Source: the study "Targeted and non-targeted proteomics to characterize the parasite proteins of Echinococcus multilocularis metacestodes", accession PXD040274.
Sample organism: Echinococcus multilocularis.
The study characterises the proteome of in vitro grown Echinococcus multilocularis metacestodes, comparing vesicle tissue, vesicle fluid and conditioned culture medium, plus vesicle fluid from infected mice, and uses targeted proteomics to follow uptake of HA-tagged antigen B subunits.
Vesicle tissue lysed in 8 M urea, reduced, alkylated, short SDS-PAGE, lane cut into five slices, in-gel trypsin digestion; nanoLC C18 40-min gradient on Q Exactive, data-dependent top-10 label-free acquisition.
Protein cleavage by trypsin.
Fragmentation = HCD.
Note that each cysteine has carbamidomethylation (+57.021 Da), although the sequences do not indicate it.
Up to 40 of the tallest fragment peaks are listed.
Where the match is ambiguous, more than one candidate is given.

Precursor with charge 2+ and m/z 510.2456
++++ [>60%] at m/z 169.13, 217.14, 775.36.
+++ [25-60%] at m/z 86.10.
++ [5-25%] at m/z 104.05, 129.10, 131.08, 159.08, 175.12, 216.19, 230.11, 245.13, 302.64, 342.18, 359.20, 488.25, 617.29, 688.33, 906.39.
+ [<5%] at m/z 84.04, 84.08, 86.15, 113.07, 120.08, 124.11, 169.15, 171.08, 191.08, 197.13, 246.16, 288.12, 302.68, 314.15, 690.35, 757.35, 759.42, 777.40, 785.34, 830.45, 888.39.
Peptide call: LMSAEEPSR
Assignment confidence: 0.99
Mods: none
Chemical formula: C41H70N12O16S
Precursor mass error: +1.3 ppm
Matched intensity: 64%
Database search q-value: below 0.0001
Protein's organism: Echinococcus multilocularis
Fragment matches: 175.12 y_1, 359.20 y_3, 488.25 y_4, 617.29 y_5, 688.33 y_6, 775.36 y_7, 906.39 y_8, 245.13 b_2, 342.18 y_3-NH3, 888.39 y_8-H2O, 314.15 b_3-H2O, 217.14 a_2, 131.08 int(SA-CO), 159.08 int(SA), 288.12 int(SAE), 84.04 imm(E-H2O), 86.10 imm(L/I), 104.05 imm(M)